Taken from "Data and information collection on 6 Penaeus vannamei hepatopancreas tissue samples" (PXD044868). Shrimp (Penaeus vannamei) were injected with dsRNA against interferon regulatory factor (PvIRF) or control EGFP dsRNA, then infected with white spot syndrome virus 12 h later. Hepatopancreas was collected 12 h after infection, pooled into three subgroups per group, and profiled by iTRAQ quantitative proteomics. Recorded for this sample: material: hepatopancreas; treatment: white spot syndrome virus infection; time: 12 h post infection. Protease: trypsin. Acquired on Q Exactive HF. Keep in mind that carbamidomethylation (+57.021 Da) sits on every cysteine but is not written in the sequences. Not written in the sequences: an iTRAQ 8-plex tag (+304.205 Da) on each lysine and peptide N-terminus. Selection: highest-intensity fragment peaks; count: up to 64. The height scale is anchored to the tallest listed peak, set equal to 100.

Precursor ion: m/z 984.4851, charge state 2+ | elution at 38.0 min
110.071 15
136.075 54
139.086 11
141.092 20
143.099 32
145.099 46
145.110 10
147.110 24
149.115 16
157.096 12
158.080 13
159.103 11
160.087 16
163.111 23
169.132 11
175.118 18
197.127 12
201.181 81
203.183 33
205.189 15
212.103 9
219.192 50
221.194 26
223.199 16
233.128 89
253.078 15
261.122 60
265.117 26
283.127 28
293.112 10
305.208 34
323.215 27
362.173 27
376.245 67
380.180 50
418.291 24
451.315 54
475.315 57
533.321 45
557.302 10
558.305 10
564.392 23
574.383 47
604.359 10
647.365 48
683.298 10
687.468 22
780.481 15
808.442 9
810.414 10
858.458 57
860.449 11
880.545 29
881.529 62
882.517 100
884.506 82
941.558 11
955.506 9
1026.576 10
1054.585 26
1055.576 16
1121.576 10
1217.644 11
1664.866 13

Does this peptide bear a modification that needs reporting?
None to report.

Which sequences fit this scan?
IDNPNPVYENQPYT
Chance of being right: 0.99

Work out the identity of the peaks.
283.127 → y2
380.180 → y3
418.291 → b1
533.321 → b2
647.365 → b3
858.458 → b5
955.506 → b6
1054.585 → b7
1217.644 → b8
265.117 → y2-H2O
362.173 → y3-H2O
136.075 → imm. Y
305.208 → tag ion

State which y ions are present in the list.
y2 and y3.